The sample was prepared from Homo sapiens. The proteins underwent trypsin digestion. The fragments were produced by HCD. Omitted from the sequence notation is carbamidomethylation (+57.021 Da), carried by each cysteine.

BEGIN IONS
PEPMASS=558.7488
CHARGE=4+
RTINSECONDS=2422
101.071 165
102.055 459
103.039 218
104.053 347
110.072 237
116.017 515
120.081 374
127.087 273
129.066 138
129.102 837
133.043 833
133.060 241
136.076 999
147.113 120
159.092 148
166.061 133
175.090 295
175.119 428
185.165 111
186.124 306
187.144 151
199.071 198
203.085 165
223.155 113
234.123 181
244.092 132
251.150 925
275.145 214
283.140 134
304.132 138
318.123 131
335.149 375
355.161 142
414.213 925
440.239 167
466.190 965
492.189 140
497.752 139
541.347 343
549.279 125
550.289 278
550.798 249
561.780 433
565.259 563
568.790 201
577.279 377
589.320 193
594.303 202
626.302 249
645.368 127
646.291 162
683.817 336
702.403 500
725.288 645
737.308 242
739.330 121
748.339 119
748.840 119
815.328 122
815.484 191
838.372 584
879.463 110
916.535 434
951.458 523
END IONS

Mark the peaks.
175.119  y1 +R
335.149  y2 +C
466.190  y3 +M
565.259  y4 +V
725.288  y5 +C
838.372  y6 +L
951.458  y7 +L
568.790  y9++ +GK
626.302  y10++ +D
683.817  y11++ +D
748.339  y12++ +E
251.150  b2 +LH
414.213  b3 +Y
577.279  b4 +Y
737.308  b5 +C
318.123  y2-NH3
739.330  y12-H2O++
223.155  a2
549.279  a4
186.124  internal GK
102.055  Imm-E
104.053  Imm-M
110.072  Imm-H
133.043  Imm-C(cam)
136.076  Imm-Y
748.840  y12++ isotope

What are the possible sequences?
LHYYCEDDGKLLCVMCR
ID confidence: near certain, 99%

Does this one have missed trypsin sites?
It contains 1, located after K10.

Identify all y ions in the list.
y1, y2, y3, y4, y5, y6, y7, y9, y10, y11 and y12.

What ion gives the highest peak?
The signal at m/z 136.076 is annotated Imm-Y: the immonium ion of tyrosine.

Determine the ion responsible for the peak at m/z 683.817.
Assignment for m/z 683.817: y11++, i.e. the last 11 residues (DDGKLLCVMCR), charge 2+.